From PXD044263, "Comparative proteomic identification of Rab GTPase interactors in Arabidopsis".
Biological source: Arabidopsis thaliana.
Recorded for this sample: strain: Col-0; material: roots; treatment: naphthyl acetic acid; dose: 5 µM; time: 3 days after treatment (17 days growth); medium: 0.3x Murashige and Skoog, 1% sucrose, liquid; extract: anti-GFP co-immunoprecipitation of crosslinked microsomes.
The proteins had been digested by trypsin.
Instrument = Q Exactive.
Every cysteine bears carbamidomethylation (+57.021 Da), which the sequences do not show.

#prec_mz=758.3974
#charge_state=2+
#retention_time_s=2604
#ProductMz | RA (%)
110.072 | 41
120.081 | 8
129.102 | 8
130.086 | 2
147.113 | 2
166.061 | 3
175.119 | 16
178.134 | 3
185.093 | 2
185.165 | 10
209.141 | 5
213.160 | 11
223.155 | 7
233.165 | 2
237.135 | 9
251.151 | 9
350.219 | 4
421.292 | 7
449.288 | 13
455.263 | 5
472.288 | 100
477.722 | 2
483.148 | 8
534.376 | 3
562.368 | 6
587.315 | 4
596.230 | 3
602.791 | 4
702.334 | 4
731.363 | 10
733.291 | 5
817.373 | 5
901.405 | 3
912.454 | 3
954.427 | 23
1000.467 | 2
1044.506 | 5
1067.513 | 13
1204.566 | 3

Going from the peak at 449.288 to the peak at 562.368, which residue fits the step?
Delta = 113.080; match: leucine or isoleucine (L/I) (residue mass 113.084).

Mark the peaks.
y1 at 175.119, y4 at 472.288, y5 at 587.315, y6 at 702.334, y7 at 817.373, y8 at 954.427, y8^2 at 477.722, y9 at 1067.513, y10 at 1204.566, y10^2 at 602.791, b2 at 213.160, b4 at 449.288, b5 at 562.368, b6^2 at 350.219, b9 at 1044.506, y4-NH3 at 455.263, a2 at 185.165, a4 at 421.292, a5 at 534.376, PS internal at 185.093, VH-CO internal at 209.141, HL-CO internal at 223.155, VH internal at 237.135, HL internal at 251.151, HDDD internal at 483.148, immonium H at 110.072

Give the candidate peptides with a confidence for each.
LVVHLHDDDPSIR
How sure: 0.99

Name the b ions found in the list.
b2, b4, b5, b6 and b9.